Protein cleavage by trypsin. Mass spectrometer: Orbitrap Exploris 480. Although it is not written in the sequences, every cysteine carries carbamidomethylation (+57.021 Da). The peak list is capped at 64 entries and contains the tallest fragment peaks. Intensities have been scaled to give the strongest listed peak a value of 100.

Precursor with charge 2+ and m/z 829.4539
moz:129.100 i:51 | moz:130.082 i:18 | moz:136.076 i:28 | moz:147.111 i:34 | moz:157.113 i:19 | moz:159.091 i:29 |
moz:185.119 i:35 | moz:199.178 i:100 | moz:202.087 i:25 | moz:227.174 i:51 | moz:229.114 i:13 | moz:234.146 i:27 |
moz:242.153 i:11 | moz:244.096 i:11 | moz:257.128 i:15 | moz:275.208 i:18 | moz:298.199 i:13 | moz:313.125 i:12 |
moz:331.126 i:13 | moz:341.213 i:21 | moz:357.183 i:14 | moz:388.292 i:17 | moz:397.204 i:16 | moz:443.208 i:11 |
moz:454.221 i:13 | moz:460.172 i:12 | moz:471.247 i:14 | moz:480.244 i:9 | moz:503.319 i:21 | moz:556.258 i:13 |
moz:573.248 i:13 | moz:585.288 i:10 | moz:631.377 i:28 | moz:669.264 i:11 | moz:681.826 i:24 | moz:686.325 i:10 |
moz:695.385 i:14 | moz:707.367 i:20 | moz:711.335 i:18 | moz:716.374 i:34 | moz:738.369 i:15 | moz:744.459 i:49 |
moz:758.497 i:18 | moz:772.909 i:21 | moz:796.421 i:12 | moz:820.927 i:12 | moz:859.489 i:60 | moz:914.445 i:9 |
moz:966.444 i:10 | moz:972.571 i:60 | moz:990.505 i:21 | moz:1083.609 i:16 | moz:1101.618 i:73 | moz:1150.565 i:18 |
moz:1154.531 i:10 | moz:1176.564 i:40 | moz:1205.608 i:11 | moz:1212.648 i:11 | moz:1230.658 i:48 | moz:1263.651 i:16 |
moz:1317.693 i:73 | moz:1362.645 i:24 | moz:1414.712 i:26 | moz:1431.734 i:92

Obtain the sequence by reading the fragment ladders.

With m/z 829.4539 and charge 2+, the precursor has a neutral mass of 1656.893 Da.

y series, C-terminal residue first, counted from water plus a proton (19.018):
y1 147.111: +128.093 = K
y2 275.208: +128.097 = K
y3 388.292: +113.084 = L/I
y4 503.319: +115.027 = D
y5 631.377: +128.058 = Q
y6 744.459: +113.082 = L/I
y7 859.489: +115.030 = D
y8 972.571: +113.082 = L/I
y9 1101.618: +129.047 = E
y10 1230.658: +129.040 = E
y11 1317.693: +87.035 = S
y12 1431.734: +114.041 = N
What is left from the last y ion to MH+: 226.17 = a mass that would fit L/I + L/I

b ions, from the N-terminus, starting at a proton (1.007):
b2 227.174: +226.167 = a mass that would fit L/I + L/I
b3 341.213: +114.039 = N
b(n) 686.325: +345.112 = an open gap
b(n) 914.445: +228.120 = a gap, perhaps D + L/I, or E + V

The steps fix {226.167}NSEELDLQDLKK, where a mass stands for residues that they leave open. I and L are not distinguished.

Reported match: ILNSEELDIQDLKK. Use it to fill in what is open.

Gap 226.167 -> IL (226.168)
Calculated mass 1656.893 Da; observed 1656.893 Da.

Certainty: 0.99
Annotation:
- y1, 147.111
- a2, 199.178
- b2, 227.174
- y2, 275.208
- int NSE, 331.126
- b3, 341.213
- y3, 388.292
- int ELDI, 471.247
- y4, 503.319
- y5, 631.377
- b6, 686.325
- y12-H2O^2, 707.367
- y12^2, 716.374
- y6, 744.459
- y13^2, 772.909
- y7, 859.489
- b8, 914.445
- y8, 972.571
- y9-H2O, 1083.609
- y9, 1101.618
- y10-H2O, 1212.648
- y10, 1230.658
- y11, 1317.693
- y12-NH3, 1414.712
- y12, 1431.734